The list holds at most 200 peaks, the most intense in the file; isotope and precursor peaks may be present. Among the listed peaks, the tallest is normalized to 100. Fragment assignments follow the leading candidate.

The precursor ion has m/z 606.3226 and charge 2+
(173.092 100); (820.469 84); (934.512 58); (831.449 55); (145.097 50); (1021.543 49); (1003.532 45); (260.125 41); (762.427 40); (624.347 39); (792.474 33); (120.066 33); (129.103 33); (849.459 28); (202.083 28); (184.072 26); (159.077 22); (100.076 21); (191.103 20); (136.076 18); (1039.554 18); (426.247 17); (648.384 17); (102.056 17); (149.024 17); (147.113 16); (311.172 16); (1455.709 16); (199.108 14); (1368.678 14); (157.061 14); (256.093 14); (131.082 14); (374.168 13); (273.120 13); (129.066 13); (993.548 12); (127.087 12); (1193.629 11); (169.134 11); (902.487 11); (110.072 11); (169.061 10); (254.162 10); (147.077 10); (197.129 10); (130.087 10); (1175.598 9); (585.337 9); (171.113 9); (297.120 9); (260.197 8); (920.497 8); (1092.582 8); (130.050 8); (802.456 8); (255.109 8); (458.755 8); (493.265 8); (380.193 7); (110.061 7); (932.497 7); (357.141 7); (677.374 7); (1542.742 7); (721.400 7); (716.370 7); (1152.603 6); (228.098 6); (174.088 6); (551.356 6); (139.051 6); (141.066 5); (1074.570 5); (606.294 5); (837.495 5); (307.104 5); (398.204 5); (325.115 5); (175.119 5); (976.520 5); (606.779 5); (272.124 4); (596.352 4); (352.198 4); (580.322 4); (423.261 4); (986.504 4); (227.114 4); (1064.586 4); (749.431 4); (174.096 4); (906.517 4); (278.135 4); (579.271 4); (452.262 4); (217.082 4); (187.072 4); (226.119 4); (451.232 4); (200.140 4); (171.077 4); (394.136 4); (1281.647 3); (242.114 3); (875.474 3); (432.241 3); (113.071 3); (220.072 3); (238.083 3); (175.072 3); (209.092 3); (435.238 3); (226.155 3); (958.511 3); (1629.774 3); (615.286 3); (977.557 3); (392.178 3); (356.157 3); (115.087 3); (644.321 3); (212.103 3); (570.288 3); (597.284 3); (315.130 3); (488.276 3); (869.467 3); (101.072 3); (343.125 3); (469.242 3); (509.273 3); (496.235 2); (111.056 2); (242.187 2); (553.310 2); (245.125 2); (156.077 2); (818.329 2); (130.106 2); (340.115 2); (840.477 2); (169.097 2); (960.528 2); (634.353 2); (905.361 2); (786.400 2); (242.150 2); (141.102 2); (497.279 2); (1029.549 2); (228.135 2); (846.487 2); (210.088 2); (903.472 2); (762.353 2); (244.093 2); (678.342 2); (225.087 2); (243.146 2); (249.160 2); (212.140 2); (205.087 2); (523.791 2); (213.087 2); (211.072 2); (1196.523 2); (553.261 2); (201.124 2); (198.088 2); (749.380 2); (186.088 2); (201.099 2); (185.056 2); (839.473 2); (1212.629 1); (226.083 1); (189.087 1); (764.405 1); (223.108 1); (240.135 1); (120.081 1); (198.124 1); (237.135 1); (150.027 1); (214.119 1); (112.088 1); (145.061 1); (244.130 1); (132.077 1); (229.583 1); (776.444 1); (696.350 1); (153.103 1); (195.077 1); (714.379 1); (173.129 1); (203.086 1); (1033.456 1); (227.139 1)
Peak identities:
m/z 102.056: y(1)-H2O
m/z 112.088: imm. R-NH3
m/z 120.066: y(1)
m/z 131.082: internal-SA-CO
m/z 141.066: internal-SA-H2O
m/z 145.097: a(2)
m/z 159.077: internal-SA
m/z 169.134: internal-PV-CO
m/z 171.113: internal-TP-CO
m/z 173.092: b(2)
m/z 174.088: internal-NS-CO
m/z 174.096: b(2) 13C
m/z 184.072: internal-NS-H2O
m/z 191.103: y(2)
m/z 197.129: internal-PV
m/z 199.108: internal-TP
m/z 202.083: internal-NS
m/z 203.086: internal-NS 13C
m/z 214.119: internal-VN
m/z 242.150: a(3)
m/z 254.162: internal-PR
m/z 255.109: internal-NSA-H2O
m/z 260.125: y(3)-H2O
m/z 273.120: internal-NSA
m/z 278.135: y(3)
m/z 311.172: internal-PVN
m/z 352.198: b(7)-H2O++
m/z 374.168: y(4)-H2O
m/z 392.178: y(4)
m/z 398.204: internal-PVNS
m/z 426.247: b(4)
m/z 452.262: internal-TPRP
m/z 458.755: b(9)-H2O++
m/z 469.242: internal-PVNSA
m/z 509.273: internal-PTPVN
m/z 570.288: y(6)-H2O
m/z 596.352: a(6)
m/z 624.347: b(6)
m/z 648.384: internal-PRPTPV
m/z 721.400: b(7)
m/z 786.400: y(8)
m/z 792.474: a(8)
m/z 802.456: b(8)-H2O
m/z 820.469: b(8)
m/z 906.517: a(9)
m/z 934.512: b(9)
m/z 993.548: a(10)
m/z 1003.532: b(10)-H2O
m/z 1021.543: b(10)
m/z 1039.554: y(10)
m/z 1064.586: a(11)
m/z 1074.570: b(11)-H2O
m/z 1092.582: b(11)
Proposed peptide: ATPRPTPVNSAT 0.99
Formula: C51H86N16O18
Explained intensity: 54%
Cleavages seen: 8 of 11
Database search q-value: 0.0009
Peptide ends: one end was not made by the enzyme
Stretches of unproven order: A1-T2, P3-R4, P5-T6

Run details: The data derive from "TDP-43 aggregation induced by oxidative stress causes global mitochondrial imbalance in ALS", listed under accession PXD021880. Organism of origin: Mus musculus. Digestion of the proteins employed trypsin. These spectra were measured on Q Exactive HF. Fragment peaks have been charge-reduced to 1+ wherever their charge could be determined.